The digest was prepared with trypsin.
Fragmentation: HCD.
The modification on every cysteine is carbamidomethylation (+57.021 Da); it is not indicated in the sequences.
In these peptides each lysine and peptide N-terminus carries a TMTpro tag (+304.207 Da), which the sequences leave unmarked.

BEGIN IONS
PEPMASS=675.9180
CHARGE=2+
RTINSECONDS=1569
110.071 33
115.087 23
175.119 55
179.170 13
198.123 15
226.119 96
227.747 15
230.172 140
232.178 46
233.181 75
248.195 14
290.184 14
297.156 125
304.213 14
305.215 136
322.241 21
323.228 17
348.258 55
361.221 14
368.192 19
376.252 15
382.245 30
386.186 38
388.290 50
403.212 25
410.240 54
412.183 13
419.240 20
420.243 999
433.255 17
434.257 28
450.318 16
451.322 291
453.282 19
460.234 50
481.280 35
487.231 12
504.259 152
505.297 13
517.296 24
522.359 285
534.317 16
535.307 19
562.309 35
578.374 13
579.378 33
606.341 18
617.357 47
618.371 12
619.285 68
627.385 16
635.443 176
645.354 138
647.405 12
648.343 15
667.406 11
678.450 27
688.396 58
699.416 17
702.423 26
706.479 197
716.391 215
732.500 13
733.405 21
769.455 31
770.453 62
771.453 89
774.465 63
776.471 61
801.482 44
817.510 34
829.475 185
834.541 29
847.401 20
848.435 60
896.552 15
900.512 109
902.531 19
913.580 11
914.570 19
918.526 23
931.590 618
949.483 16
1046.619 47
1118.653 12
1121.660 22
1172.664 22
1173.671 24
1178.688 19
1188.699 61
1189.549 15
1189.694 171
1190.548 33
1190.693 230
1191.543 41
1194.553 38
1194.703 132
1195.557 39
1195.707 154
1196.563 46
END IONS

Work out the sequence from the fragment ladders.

The precursor ion at m/z 675.9180 carries charge 2+, so its neutral mass is 1349.821 Da.

Series: y; read from: C-terminus; start: water plus a proton (19.018):
y1 451.322: +432.304 = K(+304.21)
y2 522.359: +71.037 = A
y3 635.443: +113.084 = L/I
y4 706.479: +71.036 = A
y5 834.541: +128.062 = Q
y6 931.590: +97.049 = P
From the last y ion up to MH+: 419.24 = D with the terminal +304.21

The b series is read from the N-terminus and starts from a proton (1.007):
b1 420.243: +419.236 = D with the terminal +304.21
b2 517.296: +97.053 = P
b3 645.354: +128.058 = Q
b4 716.391: +71.037 = A
b5 829.475: +113.084 = L/I
b6 900.512: +71.037 = A
(MH+ - H2O) less the final b ion: 432.31 = K(+304.21)

The matched sequence, DPQALAK, has a theoretical mass of 1349.816 Da. The masses do not tell L from I, so that choice is not read from the ladders.

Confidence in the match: 99%
Ions assigned:
420.243,b(1)
931.590,y(6)
451.322,y(1)
522.359,y(2)
716.391,b(4)
706.479,y(4)
829.475,b(5)
635.443,y(3)
645.354,b(3)
305.215,tag ion
297.156,internal PQA
900.512,b(6)
226.119,internal PQ
688.396,a(4)
410.240,internal PQAL
617.357,a(3)
801.482,a(5)
481.280,internal PQALA
817.510,y(5)-NH3
834.541,y(5)
517.296,b(2)
914.570,y(6)-NH3
198.123,internal PQ-CO
667.406,precursor-NH3 2+
Likely also present: AELDDTPMR [z=2] - y(1) 175.119, y(3) 403.212, y(4) 504.259, b(2) 505.297, y(5) 619.285, b(4) 733.405, y(7) 847.401, b(5) 848.435, b(6) 949.483